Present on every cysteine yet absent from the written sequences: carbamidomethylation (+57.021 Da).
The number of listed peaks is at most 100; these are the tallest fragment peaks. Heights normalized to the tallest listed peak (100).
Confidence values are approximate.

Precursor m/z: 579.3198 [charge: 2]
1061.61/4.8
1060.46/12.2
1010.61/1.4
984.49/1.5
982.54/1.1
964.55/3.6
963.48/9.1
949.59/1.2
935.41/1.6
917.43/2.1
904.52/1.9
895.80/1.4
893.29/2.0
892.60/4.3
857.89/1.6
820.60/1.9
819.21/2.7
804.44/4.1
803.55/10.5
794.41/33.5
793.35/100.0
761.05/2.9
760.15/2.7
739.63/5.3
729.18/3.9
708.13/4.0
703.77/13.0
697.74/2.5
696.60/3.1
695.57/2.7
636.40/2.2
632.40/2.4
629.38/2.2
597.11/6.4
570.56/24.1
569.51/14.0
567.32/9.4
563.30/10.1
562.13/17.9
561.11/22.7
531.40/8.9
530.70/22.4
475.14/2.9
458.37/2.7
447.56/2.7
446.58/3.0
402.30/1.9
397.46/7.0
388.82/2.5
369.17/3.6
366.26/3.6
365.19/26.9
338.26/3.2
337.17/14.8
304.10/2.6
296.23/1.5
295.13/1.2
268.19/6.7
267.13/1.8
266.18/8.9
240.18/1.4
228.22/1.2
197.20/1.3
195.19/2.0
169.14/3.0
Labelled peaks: 195.19: b2, 266.18: b3, 337.17: a4, 365.19: b4, 366.26: b4 M+1, 530.70: y10++, 561.11: b6, 570.56: parent-H2O++, 597.11: y5, 793.35: y7, 794.41: y7 M+1, 892.60: y8, 963.48: y9, 964.55: y9 M+1, 1060.46: y10, 1061.61: y10 M+1
Peptide: PPAVPVTASYR, 0.99
Modifications: none; Formula: C53H84N14O15; Calculated mass: 1156.6241 Da; Precursor mass error: +0.9 ppm; Matched intensity: 61%; Neutral mass: 1156.625 Da; Peptide ends: one end was not made by the enzyme

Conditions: Taxon: Arabidopsis thaliana. The proteins underwent trypsin digestion. Note that the instrument was LTQ Orbitrap Velos. Expect fragment mass errors of up to 0.5 m/z.